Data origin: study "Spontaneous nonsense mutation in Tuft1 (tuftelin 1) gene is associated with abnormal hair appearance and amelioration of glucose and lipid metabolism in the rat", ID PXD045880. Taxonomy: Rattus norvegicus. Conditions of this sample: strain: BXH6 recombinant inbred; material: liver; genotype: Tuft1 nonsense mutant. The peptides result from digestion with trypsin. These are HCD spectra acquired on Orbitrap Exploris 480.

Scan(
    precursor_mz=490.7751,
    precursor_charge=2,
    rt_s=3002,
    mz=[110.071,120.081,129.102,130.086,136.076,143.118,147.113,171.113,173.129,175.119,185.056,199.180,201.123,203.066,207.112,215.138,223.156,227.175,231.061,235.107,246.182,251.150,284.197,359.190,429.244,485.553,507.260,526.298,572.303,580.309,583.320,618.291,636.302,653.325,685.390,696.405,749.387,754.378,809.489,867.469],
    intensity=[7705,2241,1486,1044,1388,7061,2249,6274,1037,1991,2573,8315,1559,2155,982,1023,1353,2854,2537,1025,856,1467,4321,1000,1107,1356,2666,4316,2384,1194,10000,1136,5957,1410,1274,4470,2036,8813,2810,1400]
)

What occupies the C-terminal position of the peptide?
Arginine [R].

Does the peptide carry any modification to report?
No.

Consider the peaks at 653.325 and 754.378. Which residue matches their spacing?
That is a gap of 101.053, so it matches threonine (T) (residue mass 101.048).

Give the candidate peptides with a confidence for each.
{"IITSDLYR": "95%"}

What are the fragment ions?
imm Y 136.076
y_1 175.119
a_2 199.180
b_2 227.175
y_5-NH3 636.302
y_5 653.325
y_6 754.378
Probable second peptide in the scan: AVLLGPPGAGK, charge 2, m/z 490.30; its peaks: y_1 147.113, b_2 171.113, b_3 284.197, y_5 429.244, y_6 526.298, y_7 583.320, y_8 696.405, y_9 809.489